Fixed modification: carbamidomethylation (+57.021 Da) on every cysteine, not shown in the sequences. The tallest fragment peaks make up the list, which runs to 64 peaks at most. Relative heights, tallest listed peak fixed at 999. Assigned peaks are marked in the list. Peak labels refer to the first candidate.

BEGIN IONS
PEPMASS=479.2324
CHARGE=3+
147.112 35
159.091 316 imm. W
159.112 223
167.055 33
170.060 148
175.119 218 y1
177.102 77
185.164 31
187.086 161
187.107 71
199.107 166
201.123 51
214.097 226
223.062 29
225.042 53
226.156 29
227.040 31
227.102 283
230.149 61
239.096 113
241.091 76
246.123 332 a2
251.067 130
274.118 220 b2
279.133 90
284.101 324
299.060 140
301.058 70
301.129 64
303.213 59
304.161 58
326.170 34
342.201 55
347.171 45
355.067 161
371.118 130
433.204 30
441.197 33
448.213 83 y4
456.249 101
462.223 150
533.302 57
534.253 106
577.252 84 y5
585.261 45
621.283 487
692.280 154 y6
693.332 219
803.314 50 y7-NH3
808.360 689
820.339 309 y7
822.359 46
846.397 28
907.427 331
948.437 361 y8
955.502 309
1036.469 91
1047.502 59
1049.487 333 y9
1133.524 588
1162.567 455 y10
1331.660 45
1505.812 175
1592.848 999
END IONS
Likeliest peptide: SWITKQDESEGR 0.98
Molecular formula: C60H94N18O23
Precursor mass error: +1.0 ppm
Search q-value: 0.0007
Protein: Zinc finger protein 185 (ZNF185, O15231)
Protein's organism: Homo sapiens
Order taken from the database: S1-W2, S9-G11

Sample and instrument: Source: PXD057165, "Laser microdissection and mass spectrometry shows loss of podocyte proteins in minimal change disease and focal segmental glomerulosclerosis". The sample is from Homo sapiens. Sample details: material: kidney glomeruli (laser-microdissected, FFPE biopsy); clinical group: membranous nephropathy. The sample was digested using trypsin. The spectra were recorded on Q Exactive.